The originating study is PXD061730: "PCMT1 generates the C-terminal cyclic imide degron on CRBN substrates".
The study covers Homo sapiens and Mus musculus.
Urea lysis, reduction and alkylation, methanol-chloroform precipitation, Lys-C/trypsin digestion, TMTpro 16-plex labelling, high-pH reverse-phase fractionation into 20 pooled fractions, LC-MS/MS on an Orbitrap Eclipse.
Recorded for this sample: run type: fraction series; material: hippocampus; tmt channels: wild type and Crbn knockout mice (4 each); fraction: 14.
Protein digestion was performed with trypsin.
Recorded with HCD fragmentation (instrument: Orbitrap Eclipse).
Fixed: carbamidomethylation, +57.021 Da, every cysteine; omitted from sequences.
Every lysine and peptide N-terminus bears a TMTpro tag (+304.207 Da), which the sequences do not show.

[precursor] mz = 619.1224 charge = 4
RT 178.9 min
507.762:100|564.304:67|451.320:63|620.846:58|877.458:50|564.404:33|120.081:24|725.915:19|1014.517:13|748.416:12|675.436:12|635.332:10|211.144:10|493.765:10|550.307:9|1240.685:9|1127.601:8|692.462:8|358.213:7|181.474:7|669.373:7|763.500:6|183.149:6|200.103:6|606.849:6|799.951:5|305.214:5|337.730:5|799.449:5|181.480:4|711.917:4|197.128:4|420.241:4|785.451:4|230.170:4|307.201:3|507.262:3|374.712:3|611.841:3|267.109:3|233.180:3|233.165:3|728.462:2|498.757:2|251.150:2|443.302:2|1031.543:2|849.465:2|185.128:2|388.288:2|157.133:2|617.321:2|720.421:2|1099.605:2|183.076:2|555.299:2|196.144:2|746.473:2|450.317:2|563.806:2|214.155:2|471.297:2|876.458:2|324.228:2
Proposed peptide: DNTIEHLLPLFLAQLK - very strong, 99%
Mass error: +0.1 ppm
Share of listed intensity explained: 86%
Bond coverage: 14 of 15
Observed mass: 2472.460 Da
Peak identities:
507.762 b_6++
564.304 b_7++
451.320 y_1
620.846 b_8++
877.458 b_5
564.404 y_2
120.081 immonium F
725.915 b_10++
1014.517 b_6
748.416 b_4
675.436 y_3-NH3
635.332 b_3
211.144 internal LP
1240.685 b_8
1127.601 b_7
692.462 y_3
358.213 internal PLF
669.373 b_9++
763.500 y_4
183.149 internal LP-CO
200.103 internal AQ
799.951 b_11++ isotope
305.214 tag ion
799.449 b_11++
420.241 b_1
611.841 b_8-H2O++
267.109 internal EH
498.757 b_6-H2O++
251.150 internal HL
849.465 a_5
185.128 internal LA
157.133 internal LA-CO
617.321 b_3-H2O
720.421 a_4
1099.605 a_7
555.299 b_7-H2O++
746.473 y_4-NH3
471.297 internal LPLF
324.228 internal LLP